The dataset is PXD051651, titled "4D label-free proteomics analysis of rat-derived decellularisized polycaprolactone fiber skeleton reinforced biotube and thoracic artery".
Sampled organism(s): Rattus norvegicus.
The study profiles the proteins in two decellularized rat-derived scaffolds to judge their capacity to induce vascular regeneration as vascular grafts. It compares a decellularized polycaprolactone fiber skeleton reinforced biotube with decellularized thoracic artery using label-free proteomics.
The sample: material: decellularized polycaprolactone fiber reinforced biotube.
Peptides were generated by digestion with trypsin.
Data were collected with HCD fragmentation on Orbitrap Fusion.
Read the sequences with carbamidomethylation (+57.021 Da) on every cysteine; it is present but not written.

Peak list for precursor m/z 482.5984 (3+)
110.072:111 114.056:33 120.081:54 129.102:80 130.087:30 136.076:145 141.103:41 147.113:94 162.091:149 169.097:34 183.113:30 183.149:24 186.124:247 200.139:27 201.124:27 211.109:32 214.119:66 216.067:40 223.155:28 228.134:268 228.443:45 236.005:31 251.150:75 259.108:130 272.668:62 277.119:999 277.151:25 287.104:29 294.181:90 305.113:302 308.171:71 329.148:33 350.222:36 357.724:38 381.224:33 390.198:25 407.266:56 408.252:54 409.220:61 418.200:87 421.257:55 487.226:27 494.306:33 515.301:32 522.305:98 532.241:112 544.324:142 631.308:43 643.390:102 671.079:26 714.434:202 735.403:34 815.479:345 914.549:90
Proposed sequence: [+26.0157]-DYLNVTAVHLFK
Confidence in the match: 85%
Calculated monoisotopic mass: 1444.7715 Da | Mass error: +1.3 ppm | Explained intensity: 83% | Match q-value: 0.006
Identified fragments: 110.072 -> imm(H), 114.056 -> a1, 120.081 -> imm(F), 129.102 -> y1-H2O, 130.087 -> y1-NH3, 136.076 -> imm(Y), 147.113 -> y1, 183.113 -> internal-VT-H2O, 186.124 -> internal-NV-CO, 200.139 -> internal-LN-CO, 201.124 -> internal-VT, 214.119 -> internal-NV, 223.155 -> internal-HL-CO, 228.134 -> internal-LN, 251.150 -> internal-HL, 272.668 -> y4^2, 277.119 -> a2, 277.151 -> y2-NH3, 287.104 -> b2-H2O, 294.181 -> y2, 305.113 -> b2, 308.171 -> internal-AVH, 350.222 -> internal-VHL, 357.724 -> y6^2, 390.198 -> a3, 407.266 -> y3, 409.220 -> internal-TAVH, 418.200 -> b3, 421.257 -> internal-AVHL, 532.241 -> b4, 544.324 -> y4, 631.308 -> b5, 643.390 -> y5, 714.434 -> y6, 815.479 -> y7, 914.549 -> y8